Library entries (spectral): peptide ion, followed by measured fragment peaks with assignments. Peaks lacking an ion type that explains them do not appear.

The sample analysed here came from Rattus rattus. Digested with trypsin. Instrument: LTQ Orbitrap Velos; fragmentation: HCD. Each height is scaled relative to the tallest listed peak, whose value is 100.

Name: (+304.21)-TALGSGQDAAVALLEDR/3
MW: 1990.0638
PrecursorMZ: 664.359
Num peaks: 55
101.071 9 immonium Q
112.087 6 immonium R-NH3
143.118 14 int(LG-CO)
145.061 10 int(GS)
157.134 12 int(AL-CO)
158.093 22 y1-NH3
159.077 7 int(DA-CO)
171.113 22 int(LG)
175.120 93 y1
185.129 16 int(AL)
186.088 20 int(GQ)
187.072 11 int(DA)
199.181 12 int(LL-CO)
215.141 6 int(LE-CO)
227.176 6 int(LL)
242.151 19 int(ALG)
243.135 8 int(LE)
244.094 13 int(QD)
258.109 8 int(DAA)
273.120 23 y2-NH3
284.198 10 int(VAL)
290.147 47 y2
298.214 5 int(ALL)
301.116 17 int(GQD)
305.211 8 whole tag
355.232 4 int(AVAL)
358.160 6 int(LED)
388.147 7 int(SGQD)
402.165 6 y3-NH3
406.258 41 b1
419.190 17 y3
449.301 12 a2
459.285 24 b2-H2O
477.296 100 b2
515.249 9 y4-NH3
532.274 33 y4
562.385 19 a3
572.370 7 b3-H2O
590.381 70 b3
629.397 6 b4-H2O
645.358 34 y5
647.403 55 b4
706.444 9 a5
716.396 70 y6
734.435 31 b5
773.442 7 b6-H2O
791.456 13 b6
815.464 30 y7
886.502 24 y8
919.514 11 b7
957.534 12 y9
1034.541 23 b8
1072.570 10 y10
1105.592 9 b9
1176.635 5 b10
Estimated confidence: almost certain, 99%

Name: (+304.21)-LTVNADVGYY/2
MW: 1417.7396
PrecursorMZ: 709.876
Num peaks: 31
136.076 100 immonium Y
157.098 1 int(VG)
158.092 2 int(NA-CO)
173.128 2 int(TV-CO)
182.081 10 y1
186.087 5 int(NA)
187.107 3 int(DV-CO)
193.097 20 int(GY-CO)
201.123 2 int(TV)
214.118 2 int(VN)
215.102 1 int(DV)
221.092 2 int(GY)
301.114 2 int(NAD)
305.210 5 whole tag
345.144 2 y2
390.299 5 a1
418.293 29 b1
491.344 1 a2
501.331 15 b2-H2O
519.341 14 b2
590.413 2 a3
600.400 5 b3-H2O
618.410 8 b3
704.450 1 a4
715.431 1 b4-NH3
732.452 10 b4
803.489 3 b5
901.496 2 b6-NH3
918.516 17 b6
1017.583 2 b7
1074.609 1 b8
Estimated confidence: almost certain, 99%

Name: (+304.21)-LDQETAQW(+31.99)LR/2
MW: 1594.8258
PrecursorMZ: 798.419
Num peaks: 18
101.071 39 immonium Q
102.055 6 immonium E
112.087 16 immonium R-NH3
158.092 44 y1-NH3
175.119 100 y1
271.176 14 y2-NH3
288.202 14 y2
301.146 8 int(TAQ)
305.208 6 whole tag
373.133 7 int(DQE)
390.298 8 a1
418.172 10 int(AQW(+31.99))
418.293 25 b1
489.245 66 y3-NH3
506.272 6 y3
533.318 33 b2
661.377 11 b3
705.368 5 y5
Estimated confidence: highly likely, 90%

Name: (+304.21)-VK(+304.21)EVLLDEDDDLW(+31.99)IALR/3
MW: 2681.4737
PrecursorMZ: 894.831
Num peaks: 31
158.092 10 y1-NH3
175.119 47 y1
271.177 10 y2-NH3
288.203 4 y2
305.209 25 whole tag
342.215 7 y3-NH3
346.088 7 int(DDD)
359.241 13 y3
376.282 17 a1
404.278 62 b1
418.791 33 b2++
445.241 7 int(LW(+31.99)I)
447.186 6 int(DLW(+31.99))
472.324 14 y4
475.130 6 int(DEDD)
483.312 100 b3++
532.847 34 b4++
589.390 16 b5++
643.406 10 int(K(+304.21)EV-H2O)
661.417 17 int(K(+304.21)EV)
673.367 55 y5-NH3
690.392 7 y5
703.450 7 b7++
803.478 37 y6
918.502 20 y7
965.613 6 b3
1033.532 13 y8
1148.571 5 y9
1277.593 7 y10
1392.625 5 y11
1505.701 4 y12
Estimated confidence: highly likely, 90%

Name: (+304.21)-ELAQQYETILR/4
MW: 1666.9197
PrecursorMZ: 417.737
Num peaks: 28
101.071 2 immonium Q
102.055 8 immonium E
112.087 2 immonium R-NH3
157.134 2 int(LA-CO)
158.092 5 y1-NH3
175.119 21 y1
185.129 2 int(LA)
197.128 1 int(TI-H2O)
200.103 3 int(AQ)
215.139 3 int(TI)
271.177 6 y2-NH3
288.203 100 y2
305.208 3 whole tag
406.258 4 a1
434.253 57 b1
461.754 2 y7++
516.779 1 y8-H2O++
517.272 4 y8-NH3++
519.341 2 a2
525.783 3 y8++
529.326 1 b2-H2O
547.337 9 b2
548.334 1 b2 isotope
561.301 6 y9++
617.846 1 y10++
905.469 1 y7-NH3
922.502 4 y7
1121.593 1 y9
Estimated confidence: almost certain, 99%